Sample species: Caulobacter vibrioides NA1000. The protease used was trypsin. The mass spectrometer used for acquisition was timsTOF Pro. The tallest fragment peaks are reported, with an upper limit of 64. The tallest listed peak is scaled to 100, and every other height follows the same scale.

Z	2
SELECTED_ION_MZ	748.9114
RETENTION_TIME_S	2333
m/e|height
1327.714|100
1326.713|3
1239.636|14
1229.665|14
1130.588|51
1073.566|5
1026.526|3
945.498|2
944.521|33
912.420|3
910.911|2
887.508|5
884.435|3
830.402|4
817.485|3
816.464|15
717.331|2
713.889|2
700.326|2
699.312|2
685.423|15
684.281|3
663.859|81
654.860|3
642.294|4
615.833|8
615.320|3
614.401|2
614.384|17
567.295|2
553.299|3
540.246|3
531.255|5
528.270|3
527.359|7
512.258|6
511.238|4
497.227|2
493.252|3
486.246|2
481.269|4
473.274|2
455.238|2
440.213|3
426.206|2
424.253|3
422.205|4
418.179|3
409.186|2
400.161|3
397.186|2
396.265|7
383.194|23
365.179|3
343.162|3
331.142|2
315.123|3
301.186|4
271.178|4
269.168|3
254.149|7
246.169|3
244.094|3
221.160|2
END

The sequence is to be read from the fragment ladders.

With m/z 748.9114 and charge 2+, the precursor has a neutral mass of 1495.808 Da.

y ladder from the C-terminus, baseline water + proton = 19.018:
y(n) 301.186: +282.168 = a gap (residues unknown)
y(n) 527.359: +226.173 = perhaps L/I + L/I
y(n) 614.384: +87.025 = S
y(n) 685.423: +71.039 = A
y(n) 816.464: +131.041 = M
y(n) 887.508: +71.044 = A
y(n) 944.521: +57.013 = G
y(n) 1073.566: +129.045 = E
y(n) 1130.588: +57.022 = G
y(n) 1229.665: +99.077 = V
y(n) 1326.713: +97.048 = P
What remains between the final y ion and the whole peptide (MH+)? 170.10 = a gap that fits A + V, or G + L/I (order open)

The b series goes from the N-terminus, and its starting value is a proton (1.007):
b(n) 424.253: +423.246 = a gap (residues unknown)
b(n) 553.299: +129.046 = E

Reading, N- to C-terminus: [170.10 Da]PVGEGAMAS[226.173 Da][282.168 Da] (unresolved stretches are given as masses).

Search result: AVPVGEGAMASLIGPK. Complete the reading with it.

AV weighs 170.106, for the gap of 170.10.
LI weighs 226.168, for the gap of 226.173.
GPK weighs 282.169, for the gap of 282.168.
Whole peptide: calculated 1495.807 Da, measured 1495.808.

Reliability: 99%
Ion assignments:
301.186,y3
527.359,y5
614.384,y6
685.423,y7
816.464,y8
887.508,y9
944.521,y10
1073.566,y11
1130.588,y12
1229.665,y13
615.320,y13^2+
1326.713,y14
663.859,y14^2+
424.253,b5
553.299,b6
654.860,y14-18^2+
244.094,internal-GEG
254.149,internal-PVG
331.142,internal-GAMA
343.162,internal-VGEG
383.194,internal-PVGE
440.213,internal-PVGEG